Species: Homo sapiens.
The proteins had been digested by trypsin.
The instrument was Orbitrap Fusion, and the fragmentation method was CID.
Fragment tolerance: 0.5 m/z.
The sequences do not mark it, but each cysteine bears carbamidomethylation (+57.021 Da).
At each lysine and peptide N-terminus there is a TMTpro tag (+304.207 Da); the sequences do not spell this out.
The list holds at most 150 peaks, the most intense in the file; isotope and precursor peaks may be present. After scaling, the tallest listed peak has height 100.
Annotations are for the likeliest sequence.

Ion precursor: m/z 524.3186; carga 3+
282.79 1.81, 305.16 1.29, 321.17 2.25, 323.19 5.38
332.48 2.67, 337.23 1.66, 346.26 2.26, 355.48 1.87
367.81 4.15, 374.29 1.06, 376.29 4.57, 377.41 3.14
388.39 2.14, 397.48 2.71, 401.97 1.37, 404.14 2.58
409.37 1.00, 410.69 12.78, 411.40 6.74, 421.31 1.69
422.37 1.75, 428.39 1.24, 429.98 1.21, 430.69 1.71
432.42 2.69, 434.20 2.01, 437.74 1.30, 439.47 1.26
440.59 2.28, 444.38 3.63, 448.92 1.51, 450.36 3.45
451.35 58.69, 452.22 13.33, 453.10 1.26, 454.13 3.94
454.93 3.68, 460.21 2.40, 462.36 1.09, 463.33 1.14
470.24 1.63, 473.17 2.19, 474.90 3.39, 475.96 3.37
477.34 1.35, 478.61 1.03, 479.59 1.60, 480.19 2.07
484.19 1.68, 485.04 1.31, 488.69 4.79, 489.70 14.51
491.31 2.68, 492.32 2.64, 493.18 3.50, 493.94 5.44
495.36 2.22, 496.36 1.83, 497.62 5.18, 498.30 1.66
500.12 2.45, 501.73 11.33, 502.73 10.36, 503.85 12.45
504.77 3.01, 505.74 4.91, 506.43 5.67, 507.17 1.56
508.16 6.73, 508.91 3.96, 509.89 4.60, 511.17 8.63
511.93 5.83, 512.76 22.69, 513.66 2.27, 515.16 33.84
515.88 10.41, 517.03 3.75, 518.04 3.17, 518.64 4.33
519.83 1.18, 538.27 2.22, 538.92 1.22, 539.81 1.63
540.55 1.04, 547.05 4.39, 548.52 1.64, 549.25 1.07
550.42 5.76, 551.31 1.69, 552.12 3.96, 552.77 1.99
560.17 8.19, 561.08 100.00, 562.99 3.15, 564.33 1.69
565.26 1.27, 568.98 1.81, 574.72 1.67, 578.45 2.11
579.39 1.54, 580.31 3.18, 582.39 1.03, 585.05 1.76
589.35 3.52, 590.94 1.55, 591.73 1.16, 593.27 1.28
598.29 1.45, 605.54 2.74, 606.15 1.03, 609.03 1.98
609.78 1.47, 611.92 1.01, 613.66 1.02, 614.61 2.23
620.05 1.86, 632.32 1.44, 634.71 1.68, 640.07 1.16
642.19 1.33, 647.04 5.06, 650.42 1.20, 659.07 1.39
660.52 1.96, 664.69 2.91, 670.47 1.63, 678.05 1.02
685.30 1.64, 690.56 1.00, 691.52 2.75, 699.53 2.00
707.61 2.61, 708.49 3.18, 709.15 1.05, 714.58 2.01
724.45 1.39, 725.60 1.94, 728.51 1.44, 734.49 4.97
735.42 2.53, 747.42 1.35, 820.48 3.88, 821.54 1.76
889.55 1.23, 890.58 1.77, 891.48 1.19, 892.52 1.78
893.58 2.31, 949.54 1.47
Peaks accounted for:
* 451.35 = y1
* 578.45 = b3
* 691.52 = b4
* 820.48 = b5
* 410.69 = b5^2
* 511.17 = b7^2
* 561.08 = b8^2
* 452.22 = y1 13C
* 821.54 = b5 13C
First choice: ATTLESNVK
Probability: 98%
Modifications: only the fixed ones | Chemical formula: C56[13C]14H121N13[15N]4O22 | Explained intensity: 32% | Backbone bonds with an ion: 5 of 8 | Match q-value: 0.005 | Protein match: Centrosome-associated protein 350 (CEP350, Q5VT06) | Taxon: Homo sapiens | Neutral mass: 1569.934 Da